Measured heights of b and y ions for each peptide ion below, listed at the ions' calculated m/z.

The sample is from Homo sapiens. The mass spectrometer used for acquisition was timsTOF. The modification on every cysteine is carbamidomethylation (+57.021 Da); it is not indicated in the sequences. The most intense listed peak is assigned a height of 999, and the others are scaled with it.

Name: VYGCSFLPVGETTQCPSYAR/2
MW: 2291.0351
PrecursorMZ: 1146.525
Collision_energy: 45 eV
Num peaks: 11
593.304 251 y5
714.292 179 b6
753.335 179 y6
827.376 999 b7
982.441 110 y8
1023.497 209 b9
1083.489 158 y9
1212.531 281 y10
1269.553 155 y11
1465.674 168 y13
1578.758 120 y14

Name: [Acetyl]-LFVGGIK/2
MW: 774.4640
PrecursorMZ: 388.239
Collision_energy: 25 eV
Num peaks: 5
303.170 232 b2
317.218 333 y3
374.240 453 y4
473.308 618 y5
620.377 999 y6

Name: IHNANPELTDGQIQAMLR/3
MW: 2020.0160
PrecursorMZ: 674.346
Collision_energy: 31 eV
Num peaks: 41
251.150 265 b2
288.203 166 y2
309.673 417 y5++
324.167 524 b6++
365.193 185 b3
366.215 328 y6++
388.688 281 b7++
419.243 281 y3
430.245 155 y7++
436.230 185 b4
445.230 397 b8++
458.755 91 y8++
490.281 999 y4
495.754 312 b9++
550.273 464 b5
553.267 409 b10++
566.793 340 y10++
581.778 370 b11++
618.339 679 y5
623.335 246 y11++
645.807 326 b12++
647.326 207 b6
702.349 273 b13++
731.423 450 y6
736.382 381 y13++
766.379 193 b14++
776.369 811 b7
801.897 235 b15++
859.482 221 y7
889.453 320 b8
916.503 359 y8
954.473 199 y17++
990.500 94 b9
1031.530 295 y9
1105.527 69 b10
1132.578 232 y10
1162.549 268 b11
1245.662 135 y11
1290.607 121 b12
1403.691 97 b13
1471.757 108 y13

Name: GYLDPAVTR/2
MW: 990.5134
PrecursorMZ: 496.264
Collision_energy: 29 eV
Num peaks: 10
221.092 138 b2
334.176 67 b3
375.235 85 y3
446.272 170 y4
449.203 74 b4
543.325 999 y5
546.256 66 b5
617.293 122 b6
658.352 118 y6
771.436 281 y7

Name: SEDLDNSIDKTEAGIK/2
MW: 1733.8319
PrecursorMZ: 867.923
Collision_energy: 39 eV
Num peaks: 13
317.218 666 y3
388.255 999 y4
445.193 492 b4
517.298 507 y5
618.346 250 y6
674.263 356 b6
746.441 204 y7
861.468 711 y8
874.379 590 b8
974.552 598 y9
1061.584 363 y10
1175.627 325 y11
1290.654 333 y12

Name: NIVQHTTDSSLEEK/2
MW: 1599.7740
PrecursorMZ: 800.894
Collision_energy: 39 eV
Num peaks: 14
228.134 999 b2
276.155 603 y2
405.198 819 y3
455.261 684 b4
518.282 666 y4
692.346 567 y6
807.373 468 y7
908.421 675 y8
909.442 486 b8
1009.468 315 y9
1146.527 621 y10
1274.586 396 y11
1325.633 243 b12
1454.676 432 b13

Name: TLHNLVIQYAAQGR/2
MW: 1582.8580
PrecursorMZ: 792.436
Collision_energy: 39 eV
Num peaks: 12
232.140 831 y2
352.198 999 b3
360.199 663 y3
466.241 280 b4
579.325 655 b5
678.393 551 b6
791.477 392 b7
793.395 895 y7
906.479 703 y8
1005.548 408 y9
1118.632 416 y10
1232.675 583 y11

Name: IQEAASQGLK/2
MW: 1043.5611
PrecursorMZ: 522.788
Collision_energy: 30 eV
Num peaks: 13
242.150 407 b2
317.218 401 y3
371.193 147 b3
442.230 200 b4
445.277 144 y4
513.267 311 b5
532.309 317 y5
600.299 398 b6
603.346 251 y6
674.383 703 y7
785.379 159 b8
803.426 999 y8
931.484 284 y9

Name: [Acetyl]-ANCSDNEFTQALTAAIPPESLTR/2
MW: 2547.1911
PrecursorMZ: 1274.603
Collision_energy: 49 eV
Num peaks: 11
389.251 763 y3
476.283 304 y4
799.431 999 y7
912.515 405 y8
983.552 331 y9
1054.589 338 y10
1081.389 479 b9
1155.637 493 y11
1268.721 371 y12
1393.569 338 b12
1636.691 209 b15

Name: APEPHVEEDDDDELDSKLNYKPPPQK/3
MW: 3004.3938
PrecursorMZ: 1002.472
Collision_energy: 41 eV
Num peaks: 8
532.251 202 b5
828.951 716 y14++
943.978 739 y16++
1001.492 277 y17++
1188.048 381 y20++
1220.543 999 b21++
1234.486 179 b11
1414.769 549 y12

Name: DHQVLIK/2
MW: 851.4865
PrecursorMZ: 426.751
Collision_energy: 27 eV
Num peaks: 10
253.093 136 b2
260.197 180 y2
373.281 237 y3
381.152 281 b3
472.349 77 y4
480.220 999 b4
593.304 407 b5
600.408 40 y5
706.388 42 b6
737.467 42 y6

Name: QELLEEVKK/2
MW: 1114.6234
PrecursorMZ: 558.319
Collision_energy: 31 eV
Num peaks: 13
258.108 362 b2
275.208 821 y2
371.193 401 b3
374.276 185 y3
503.319 127 y4
613.319 118 b5
632.361 203 y5
742.362 155 b6
745.445 999 y6
841.430 383 b7
858.529 210 y7
969.525 173 b8
987.572 307 y8

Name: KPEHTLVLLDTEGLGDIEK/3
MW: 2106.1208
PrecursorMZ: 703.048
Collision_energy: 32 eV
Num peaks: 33
276.155 232 y2
353.698 356 b6++
389.239 379 y3
403.232 513 b7++
459.774 431 b8++
481.245 885 y9++
504.266 189 y4
516.316 513 b9++
538.759 454 y10++
561.288 281 y5
573.830 999 b10++
593.304 327 b5
595.301 95 y11++
624.353 176 b11++
674.372 330 y6
688.875 362 b12++
706.388 222 b6
717.385 480 b13++
731.393 415 y7
773.927 232 b14++
805.457 568 b7
808.443 281 y15++
860.436 245 y8
918.541 170 b8
961.484 264 y9
981.015 108 b18++
1031.625 121 b9
1076.511 189 y10
1146.652 170 b10
1189.595 202 y11
1302.679 88 y12
1376.742 108 b12
1401.747 108 y13